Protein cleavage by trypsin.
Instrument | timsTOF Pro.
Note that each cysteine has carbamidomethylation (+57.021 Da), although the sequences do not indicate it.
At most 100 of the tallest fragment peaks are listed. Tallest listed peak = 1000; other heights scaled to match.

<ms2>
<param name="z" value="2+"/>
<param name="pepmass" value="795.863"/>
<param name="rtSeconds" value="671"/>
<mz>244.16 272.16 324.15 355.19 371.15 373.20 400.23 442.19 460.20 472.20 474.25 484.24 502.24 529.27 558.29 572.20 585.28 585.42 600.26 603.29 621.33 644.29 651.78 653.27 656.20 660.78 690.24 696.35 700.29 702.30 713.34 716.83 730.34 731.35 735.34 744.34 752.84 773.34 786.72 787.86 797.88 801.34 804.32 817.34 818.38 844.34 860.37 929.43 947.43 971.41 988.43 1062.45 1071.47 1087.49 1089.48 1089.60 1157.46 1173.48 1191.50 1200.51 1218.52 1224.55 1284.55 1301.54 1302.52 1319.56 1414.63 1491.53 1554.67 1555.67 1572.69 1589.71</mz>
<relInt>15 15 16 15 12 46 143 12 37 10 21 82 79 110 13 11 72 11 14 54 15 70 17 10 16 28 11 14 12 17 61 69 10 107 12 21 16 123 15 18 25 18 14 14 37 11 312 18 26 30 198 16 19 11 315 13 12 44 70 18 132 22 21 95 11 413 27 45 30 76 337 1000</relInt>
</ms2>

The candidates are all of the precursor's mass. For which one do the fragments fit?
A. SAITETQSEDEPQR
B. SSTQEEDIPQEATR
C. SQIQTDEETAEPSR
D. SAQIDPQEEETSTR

A (SAITETQSEDEPQR).

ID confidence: 99%
Annotation: 272.16 is b3, 355.19 is b4-18, 373.20 is b4, 400.23 is y3, 460.20 is internal TETQ, 474.25 is a5, 484.24 is b5-18, 502.24 is b5, 529.27 is y4, 585.28 is b6-18, 603.29 is b6, 644.29 is y5, 651.78 is y11-17^2, 713.34 is b7-18, 716.83 is y12^2, 731.35 is b7, 773.34 is y6, 801.34 is b8-17, 818.38 is b8, 860.37 is y7, 929.43 is b9-18, 947.43 is b9, 971.41 is y8-17, 988.43 is y8, 1062.45 is b10, 1071.47 is y9-18, 1089.48 is y9, 1173.48 is b11-18, 1191.50 is b11, 1200.51 is y10-18, 1218.52 is y10, 1301.54 is y11-18, 1302.52 is y11-17, 1319.56 is y11, 1414.63 is y12-18